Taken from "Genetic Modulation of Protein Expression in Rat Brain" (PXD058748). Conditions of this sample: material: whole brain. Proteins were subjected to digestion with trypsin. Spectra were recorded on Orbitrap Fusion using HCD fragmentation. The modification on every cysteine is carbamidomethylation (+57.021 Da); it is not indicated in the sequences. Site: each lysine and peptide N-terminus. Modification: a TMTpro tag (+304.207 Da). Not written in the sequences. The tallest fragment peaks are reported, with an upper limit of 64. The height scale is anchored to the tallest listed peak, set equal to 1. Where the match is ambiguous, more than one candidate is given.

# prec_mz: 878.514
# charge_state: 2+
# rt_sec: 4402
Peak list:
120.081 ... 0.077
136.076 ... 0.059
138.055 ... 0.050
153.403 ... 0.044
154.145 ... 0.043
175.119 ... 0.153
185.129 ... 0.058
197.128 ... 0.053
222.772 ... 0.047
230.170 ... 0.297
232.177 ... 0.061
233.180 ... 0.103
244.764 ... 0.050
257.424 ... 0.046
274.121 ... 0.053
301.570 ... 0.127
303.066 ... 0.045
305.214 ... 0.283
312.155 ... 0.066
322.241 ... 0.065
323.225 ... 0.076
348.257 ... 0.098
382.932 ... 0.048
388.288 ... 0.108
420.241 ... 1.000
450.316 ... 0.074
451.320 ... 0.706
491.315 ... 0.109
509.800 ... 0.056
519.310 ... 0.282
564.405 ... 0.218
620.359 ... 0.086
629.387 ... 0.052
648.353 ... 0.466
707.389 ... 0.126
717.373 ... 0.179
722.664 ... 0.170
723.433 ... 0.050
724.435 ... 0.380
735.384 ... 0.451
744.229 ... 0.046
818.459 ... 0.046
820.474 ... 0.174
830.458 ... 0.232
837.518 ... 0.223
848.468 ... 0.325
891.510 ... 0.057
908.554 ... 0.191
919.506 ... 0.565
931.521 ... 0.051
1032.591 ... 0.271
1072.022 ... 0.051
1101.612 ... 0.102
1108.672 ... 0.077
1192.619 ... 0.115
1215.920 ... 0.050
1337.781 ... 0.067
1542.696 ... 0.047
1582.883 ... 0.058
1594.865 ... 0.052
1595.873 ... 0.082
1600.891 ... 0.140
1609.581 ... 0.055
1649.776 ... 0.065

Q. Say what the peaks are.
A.
* 185.129 = internal LA
* 274.121 = internal LC
* 305.214 = cleaved tag
* 420.241 = b1
* 451.320 = y1
* 491.315 = a2
* 519.310 = b2
* 564.405 = y2
* 620.359 = a3
* 648.353 = b3
* 707.389 = a4
* 717.373 = b4-18
* 724.435 = y3
* 735.384 = b4
* 820.474 = a5
* 830.458 = b5-18
* 837.518 = y4
* 848.468 = b5
* 891.510 = a6
* 908.554 = y5
* 919.506 = b6
* 1032.591 = b7
* 1108.672 = y7
* 1192.619 = b8

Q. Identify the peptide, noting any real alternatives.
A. DVESLALCLK
Match confidence: 99%

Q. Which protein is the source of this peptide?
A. Fatty-acid amide hydrolase 1 (Faah, P97612), residues 286 to 295.

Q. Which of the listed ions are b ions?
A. b1, b2, b3, b4, b5, b6, b7 and b8.

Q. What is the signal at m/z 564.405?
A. The ion y2 accounts for m/z 564.405: the last 2 residues (LK), charge 1+.